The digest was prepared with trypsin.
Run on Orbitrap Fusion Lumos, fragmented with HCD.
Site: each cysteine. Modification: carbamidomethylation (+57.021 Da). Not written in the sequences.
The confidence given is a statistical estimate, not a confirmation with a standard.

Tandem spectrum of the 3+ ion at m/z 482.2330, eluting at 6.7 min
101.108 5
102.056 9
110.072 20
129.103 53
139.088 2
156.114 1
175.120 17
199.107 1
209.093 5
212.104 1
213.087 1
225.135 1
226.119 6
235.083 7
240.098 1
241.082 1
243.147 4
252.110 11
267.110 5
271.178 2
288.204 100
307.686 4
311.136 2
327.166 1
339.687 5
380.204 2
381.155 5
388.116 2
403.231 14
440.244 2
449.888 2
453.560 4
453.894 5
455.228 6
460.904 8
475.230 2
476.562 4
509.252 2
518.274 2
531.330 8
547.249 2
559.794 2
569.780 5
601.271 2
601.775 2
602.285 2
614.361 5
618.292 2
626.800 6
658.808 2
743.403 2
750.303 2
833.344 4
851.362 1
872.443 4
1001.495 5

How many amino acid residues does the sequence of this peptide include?
It has 11 residues.

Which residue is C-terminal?
R = arginine.

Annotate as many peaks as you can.
ion	m/z
y2	288.204
H immonium	110.072
y1	175.120
y3	403.231
int NH	252.110
E immonium	102.056
parent-CH4SO+++	460.904
y4	531.330
b10-H2O++	626.800
b2-NH3	226.119
int HE	267.110
y9-CH4SO++	569.780
y8-CH4SO	1001.495
y5++	339.687
int NHE	381.155
a1	101.108
parent-NH3+++	476.562
y5-CH4SO++	307.686
b2	243.147
b4	509.252
b6-NH3	750.303
b3	380.204
y2-NH3	271.178
b5-NH3++	311.136
y9++	601.775
y10++	658.808
b2-H2O	225.135

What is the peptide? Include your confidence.
KNHEEEM[Oxidation]KDLR
ID confidence: very high